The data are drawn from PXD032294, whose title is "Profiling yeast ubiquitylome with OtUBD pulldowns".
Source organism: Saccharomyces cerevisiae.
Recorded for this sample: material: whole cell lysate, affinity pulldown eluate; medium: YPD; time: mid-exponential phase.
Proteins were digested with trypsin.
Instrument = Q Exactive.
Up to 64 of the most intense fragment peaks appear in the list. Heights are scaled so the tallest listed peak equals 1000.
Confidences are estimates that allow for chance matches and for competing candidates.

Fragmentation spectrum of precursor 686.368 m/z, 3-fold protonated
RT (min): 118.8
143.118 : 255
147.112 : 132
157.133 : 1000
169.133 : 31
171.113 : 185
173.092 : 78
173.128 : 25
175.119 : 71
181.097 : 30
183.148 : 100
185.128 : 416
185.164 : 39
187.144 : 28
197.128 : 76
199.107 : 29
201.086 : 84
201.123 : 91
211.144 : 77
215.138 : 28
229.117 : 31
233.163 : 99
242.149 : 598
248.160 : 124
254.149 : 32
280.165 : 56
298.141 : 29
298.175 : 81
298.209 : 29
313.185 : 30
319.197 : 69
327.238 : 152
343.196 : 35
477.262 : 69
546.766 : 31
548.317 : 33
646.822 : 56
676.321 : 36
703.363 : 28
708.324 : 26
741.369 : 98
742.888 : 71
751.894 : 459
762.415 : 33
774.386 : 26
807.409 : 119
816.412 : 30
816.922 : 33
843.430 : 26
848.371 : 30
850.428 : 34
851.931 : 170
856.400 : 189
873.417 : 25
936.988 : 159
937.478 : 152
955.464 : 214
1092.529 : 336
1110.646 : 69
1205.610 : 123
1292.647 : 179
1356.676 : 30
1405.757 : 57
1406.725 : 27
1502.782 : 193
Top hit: AIGIAEPLSLHVDTYGTATK
ID confidence: confident
Other contenders: none close
Modified residues: none | Matched intensity: 82% | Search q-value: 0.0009 | Observed mass: 2056.082 Da
Fragment matches:
* 157.133 = a2
* 242.149 = b3
* 751.894 = y14++
* 185.128 = b2
* 1092.529 = y10
* 143.118 = internal IG-CO
* 955.464 = y9
* 1502.782 = y14
* 856.400 = y8
* 171.113 = internal IG
* 1292.647 = y12
* 851.931 = y16++
* 936.988 = y18++
* 147.112 = y1
* 248.160 = y2
* 1205.610 = y11
* 807.409 = y15-H2O++
* 183.148 = internal PL-CO
* 741.369 = y7
* 201.123 = internal LS
* 201.086 = internal AE
* 298.175 = internal PLS
* 173.092 = internal TA
* 211.144 = internal PL
* 742.888 = y14-H2O++
* 319.197 = y3
* 477.262 = y5
* 646.822 = y12++
* 280.165 = internal PLS-H2O
* 548.317 = internal PLSLH
* 546.766 = y10++
* 816.412 = y15++
* 298.141 = internal AEP
* 703.363 = y13++
* 843.430 = y16-NH3++
* 173.128 = internal LS-CO